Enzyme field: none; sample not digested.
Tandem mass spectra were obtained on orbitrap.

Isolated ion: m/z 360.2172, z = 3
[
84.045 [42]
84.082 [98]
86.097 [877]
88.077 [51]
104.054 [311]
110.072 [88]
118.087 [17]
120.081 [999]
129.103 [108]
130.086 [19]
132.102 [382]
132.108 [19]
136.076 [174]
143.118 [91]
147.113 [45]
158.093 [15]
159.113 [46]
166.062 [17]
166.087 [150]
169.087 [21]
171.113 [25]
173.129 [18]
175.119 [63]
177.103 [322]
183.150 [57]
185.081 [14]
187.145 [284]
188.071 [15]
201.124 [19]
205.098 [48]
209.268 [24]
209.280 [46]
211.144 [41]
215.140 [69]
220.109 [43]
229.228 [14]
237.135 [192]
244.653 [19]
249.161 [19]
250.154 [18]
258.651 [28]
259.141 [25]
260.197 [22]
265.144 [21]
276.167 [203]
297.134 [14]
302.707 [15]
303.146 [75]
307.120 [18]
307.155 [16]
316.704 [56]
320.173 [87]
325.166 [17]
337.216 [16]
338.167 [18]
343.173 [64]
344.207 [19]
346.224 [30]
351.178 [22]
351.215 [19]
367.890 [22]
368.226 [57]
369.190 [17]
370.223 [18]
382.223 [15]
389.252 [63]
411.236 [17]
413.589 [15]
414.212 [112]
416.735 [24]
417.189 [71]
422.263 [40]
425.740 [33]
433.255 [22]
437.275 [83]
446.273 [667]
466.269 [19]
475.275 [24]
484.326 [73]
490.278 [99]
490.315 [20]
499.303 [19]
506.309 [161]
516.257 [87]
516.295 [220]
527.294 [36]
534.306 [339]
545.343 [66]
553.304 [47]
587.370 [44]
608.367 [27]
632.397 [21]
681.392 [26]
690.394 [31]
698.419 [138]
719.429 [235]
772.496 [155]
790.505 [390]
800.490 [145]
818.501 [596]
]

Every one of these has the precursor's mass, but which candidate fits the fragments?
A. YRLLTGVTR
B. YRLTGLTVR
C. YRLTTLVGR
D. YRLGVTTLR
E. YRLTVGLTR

Choice E (YRLTVGLTR). The counts of b and y ions that match are 4 for A, 5 for B, 5 for C, 6 for D and 9 for E.

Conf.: almost certain, 99%
Fragment ions:
m/z 86.097: L/I immonium
m/z 136.076: Y immonium
m/z 158.093: y1-NH3
m/z 175.119: y1
m/z 258.651: b4-H2O^2+
m/z 259.141: y2-NH3
m/z 276.167: y2
m/z 303.146: b2-NH3
m/z 320.173: b2
m/z 389.252: y3
m/z 433.255: b3
m/z 446.273: y4
m/z 506.309: a4
m/z 516.295: b4-H2O
m/z 534.306: b4
m/z 545.343: y5
m/z 690.394: b6